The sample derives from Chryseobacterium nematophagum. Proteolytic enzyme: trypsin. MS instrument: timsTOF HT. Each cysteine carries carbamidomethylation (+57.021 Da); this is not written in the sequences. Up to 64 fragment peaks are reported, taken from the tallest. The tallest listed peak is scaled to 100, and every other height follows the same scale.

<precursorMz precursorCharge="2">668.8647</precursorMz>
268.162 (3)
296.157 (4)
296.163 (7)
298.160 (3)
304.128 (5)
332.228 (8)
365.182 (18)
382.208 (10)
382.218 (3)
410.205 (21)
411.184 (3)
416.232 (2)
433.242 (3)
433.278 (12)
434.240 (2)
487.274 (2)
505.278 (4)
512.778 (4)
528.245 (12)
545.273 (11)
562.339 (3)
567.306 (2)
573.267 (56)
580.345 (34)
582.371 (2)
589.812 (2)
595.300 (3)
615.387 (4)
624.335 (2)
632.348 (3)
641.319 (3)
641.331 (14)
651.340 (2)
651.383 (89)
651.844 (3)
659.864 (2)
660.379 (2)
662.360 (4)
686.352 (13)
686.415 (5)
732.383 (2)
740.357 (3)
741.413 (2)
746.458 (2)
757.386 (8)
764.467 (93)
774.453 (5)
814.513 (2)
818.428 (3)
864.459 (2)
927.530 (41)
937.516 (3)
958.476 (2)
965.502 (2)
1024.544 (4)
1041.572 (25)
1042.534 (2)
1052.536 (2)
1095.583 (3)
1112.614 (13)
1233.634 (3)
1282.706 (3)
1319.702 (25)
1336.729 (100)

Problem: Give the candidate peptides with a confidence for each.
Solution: [Gln->pyro-Glu]-QLANYLAFTGKK
How sure: 99%

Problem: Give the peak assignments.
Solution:
a3: 268.16
b3: 296.16
y3: 332.23
a4: 382.21
b4: 410.21
int LAFT: 433.24
y4: 433.28
int FTGK: 434.24
y9-NH3 2+: 512.78
a5: 545.27
y5-H2O: 562.34
b5: 573.27
y5: 580.35
y6: 651.38
p-H2O 2+: 659.86
b6: 686.35
b7-NH3: 740.36
y7-H2O: 746.46
b7: 757.39
y7: 764.47
y8: 927.53
y9-NH3: 1024.54
y9: 1041.57
y10-NH3: 1095.58
y10: 1112.61
p: 1336.73

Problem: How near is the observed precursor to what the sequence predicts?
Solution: By calculation the m/z is 668.8666, which means an error of -2.9 ppm.

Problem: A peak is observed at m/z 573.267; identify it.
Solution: The peak at m/z 573.267 belongs to b5, i.e. the first 5 residues (QLANY), charge 1+.

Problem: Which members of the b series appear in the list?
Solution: b3, b4, b5, b6 and b7.